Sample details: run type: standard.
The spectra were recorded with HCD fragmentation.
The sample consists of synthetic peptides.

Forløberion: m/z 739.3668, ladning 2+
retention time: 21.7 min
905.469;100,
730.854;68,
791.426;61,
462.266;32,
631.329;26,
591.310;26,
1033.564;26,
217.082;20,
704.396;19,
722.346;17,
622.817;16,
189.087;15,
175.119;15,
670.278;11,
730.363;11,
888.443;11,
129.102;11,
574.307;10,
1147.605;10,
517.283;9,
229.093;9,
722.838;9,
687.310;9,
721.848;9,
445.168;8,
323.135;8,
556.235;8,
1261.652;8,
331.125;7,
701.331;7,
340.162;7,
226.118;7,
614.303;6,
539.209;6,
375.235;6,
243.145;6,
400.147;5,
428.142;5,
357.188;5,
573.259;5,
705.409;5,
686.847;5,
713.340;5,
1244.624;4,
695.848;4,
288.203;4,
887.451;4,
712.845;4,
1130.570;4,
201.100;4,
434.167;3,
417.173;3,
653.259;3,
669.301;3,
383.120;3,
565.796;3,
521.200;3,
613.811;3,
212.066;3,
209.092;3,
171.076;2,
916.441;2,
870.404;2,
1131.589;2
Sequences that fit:
1) SENNKNSLESSLR (near certain, 99%)
Mass error: +1.5 ppm | Order taken from the database: none
Explained peaks:
m/z 175.119: y1
m/z 189.087: a2
m/z 201.100: int. NN-CO
m/z 217.082: b2
m/z 229.093: int. NN
m/z 243.145: int. NK
m/z 288.203: y2
m/z 331.125: b3
m/z 357.188: int. NNK
m/z 375.235: y3
m/z 417.173: a4
m/z 428.142: b4-NH3
m/z 445.168: b4
m/z 462.266: y4
m/z 517.283: y9++
m/z 556.235: b5-NH3
m/z 565.796: y10-NH3++
m/z 573.259: b5
m/z 574.307: y10++
m/z 591.310: y5
m/z 622.817: y11-NH3++
m/z 631.329: y11++
m/z 669.301: b6-H2O
m/z 670.278: b6-NH3
m/z 686.847: y12-H2O++
m/z 687.310: b6
m/z 695.848: y12++
m/z 704.396: y6
m/z 730.363: prec-H2O++
m/z 730.854: prec-NH3++
m/z 791.426: y7
m/z 870.404: b8-NH3
m/z 887.451: y8-H2O
m/z 888.443: y8-NH3
m/z 905.469: y8
m/z 1033.564: y9
m/z 1130.570: y10-NH3
m/z 1147.605: y10
m/z 1244.624: y11-NH3
m/z 1261.652: y11